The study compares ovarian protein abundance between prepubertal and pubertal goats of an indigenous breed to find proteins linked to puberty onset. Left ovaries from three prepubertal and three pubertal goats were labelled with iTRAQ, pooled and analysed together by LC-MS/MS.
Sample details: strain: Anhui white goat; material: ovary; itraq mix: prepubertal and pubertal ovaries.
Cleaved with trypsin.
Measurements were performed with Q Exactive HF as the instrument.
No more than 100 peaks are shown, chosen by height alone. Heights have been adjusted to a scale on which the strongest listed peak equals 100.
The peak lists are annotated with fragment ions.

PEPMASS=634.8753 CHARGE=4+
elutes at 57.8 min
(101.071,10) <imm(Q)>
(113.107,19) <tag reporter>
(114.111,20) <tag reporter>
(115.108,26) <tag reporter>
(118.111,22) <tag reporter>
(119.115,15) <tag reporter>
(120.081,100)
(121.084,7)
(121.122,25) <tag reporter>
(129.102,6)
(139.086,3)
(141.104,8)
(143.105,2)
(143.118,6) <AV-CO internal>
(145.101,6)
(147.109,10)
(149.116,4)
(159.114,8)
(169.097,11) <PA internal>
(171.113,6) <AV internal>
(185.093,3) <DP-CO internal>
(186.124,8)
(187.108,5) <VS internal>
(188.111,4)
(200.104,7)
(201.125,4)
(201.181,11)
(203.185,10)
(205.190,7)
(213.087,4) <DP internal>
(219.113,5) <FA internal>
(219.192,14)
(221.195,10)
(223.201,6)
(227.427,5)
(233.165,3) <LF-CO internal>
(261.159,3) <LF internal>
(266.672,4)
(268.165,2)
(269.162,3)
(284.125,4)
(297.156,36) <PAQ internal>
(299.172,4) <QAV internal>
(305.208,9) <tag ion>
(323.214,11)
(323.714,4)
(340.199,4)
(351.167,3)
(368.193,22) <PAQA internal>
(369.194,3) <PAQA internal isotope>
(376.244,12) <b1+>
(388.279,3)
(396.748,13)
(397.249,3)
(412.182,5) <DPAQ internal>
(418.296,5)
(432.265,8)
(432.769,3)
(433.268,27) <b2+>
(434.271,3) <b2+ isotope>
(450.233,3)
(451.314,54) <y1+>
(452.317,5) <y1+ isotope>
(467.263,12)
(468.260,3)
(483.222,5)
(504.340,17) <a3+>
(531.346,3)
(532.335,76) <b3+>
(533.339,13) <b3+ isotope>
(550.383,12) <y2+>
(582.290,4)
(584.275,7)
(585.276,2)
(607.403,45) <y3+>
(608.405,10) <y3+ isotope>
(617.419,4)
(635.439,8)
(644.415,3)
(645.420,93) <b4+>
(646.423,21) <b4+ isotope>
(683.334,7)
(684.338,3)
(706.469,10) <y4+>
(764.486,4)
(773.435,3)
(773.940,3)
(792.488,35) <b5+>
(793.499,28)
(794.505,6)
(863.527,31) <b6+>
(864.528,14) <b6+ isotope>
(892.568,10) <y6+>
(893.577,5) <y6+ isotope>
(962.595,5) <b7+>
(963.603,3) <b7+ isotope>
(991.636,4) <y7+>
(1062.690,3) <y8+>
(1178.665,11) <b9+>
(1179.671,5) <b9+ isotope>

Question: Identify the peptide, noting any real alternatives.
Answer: (+304.21)-AGVLFAVTDPAQAVVSVGVK(+304.21) 99%

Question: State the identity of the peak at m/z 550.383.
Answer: The ion y2+ accounts for m/z 550.383: the last 2 residues (VK), charge 1+.